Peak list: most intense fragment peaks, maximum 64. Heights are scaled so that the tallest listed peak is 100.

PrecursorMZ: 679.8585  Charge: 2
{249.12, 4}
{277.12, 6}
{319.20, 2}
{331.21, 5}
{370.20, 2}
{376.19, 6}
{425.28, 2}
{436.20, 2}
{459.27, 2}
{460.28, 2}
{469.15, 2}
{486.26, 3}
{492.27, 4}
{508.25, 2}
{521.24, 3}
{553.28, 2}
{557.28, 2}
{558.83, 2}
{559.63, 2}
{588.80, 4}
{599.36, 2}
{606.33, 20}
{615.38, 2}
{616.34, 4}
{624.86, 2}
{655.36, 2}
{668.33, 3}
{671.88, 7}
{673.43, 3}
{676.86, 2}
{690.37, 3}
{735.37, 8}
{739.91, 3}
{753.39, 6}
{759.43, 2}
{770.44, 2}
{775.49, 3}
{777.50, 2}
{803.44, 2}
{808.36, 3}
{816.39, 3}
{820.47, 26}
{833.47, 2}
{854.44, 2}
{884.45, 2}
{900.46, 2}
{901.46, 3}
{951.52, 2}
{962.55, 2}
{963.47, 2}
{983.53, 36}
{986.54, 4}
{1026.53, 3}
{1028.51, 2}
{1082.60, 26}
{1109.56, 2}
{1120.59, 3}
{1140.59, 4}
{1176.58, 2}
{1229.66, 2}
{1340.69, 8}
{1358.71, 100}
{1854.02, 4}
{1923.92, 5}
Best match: EFVYK(+86.04)FQVGR (strong, 90%)
Modified residues: hydroxyisobutyrylation on K5 | Precursor mass error: -0.4 ppm | Matched intensity: 69% | Protein: FERRY endosomal RAB5 effector complex subunit 3 (Ferry3, Q91YN0) | Organism: Mus musculus | Precursor neutral mass: 1357.702 Da | Order not shown by the fragments: V8-R10
Assigned peaks: 331.21 -> y3 | 459.27 -> y4 | 606.33 -> y5 | 820.47 -> y6 | 983.53 -> y7 | 492.27 -> y7^2+ | 1082.60 -> y8 | 1229.66 -> y9 | 277.12 -> b2 | 376.19 -> b3 | 753.39 -> b5 | 900.46 -> b6 | 1028.51 -> b7 | 803.44 -> y6-NH3 | 521.24 -> b4-H2O | 735.37 -> b5-H2O | 1109.56 -> b8-H2O | 249.12 -> a2 | 1358.71 -> precursor

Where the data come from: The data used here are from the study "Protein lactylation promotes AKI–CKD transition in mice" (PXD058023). In terms of species, the sample is from Mus musculus. Recorded for this sample: material: kidney. The digestion used trypsin. The data come from timsTOF Pro. The software merged each recognised isotope cluster into one peak at charge 1.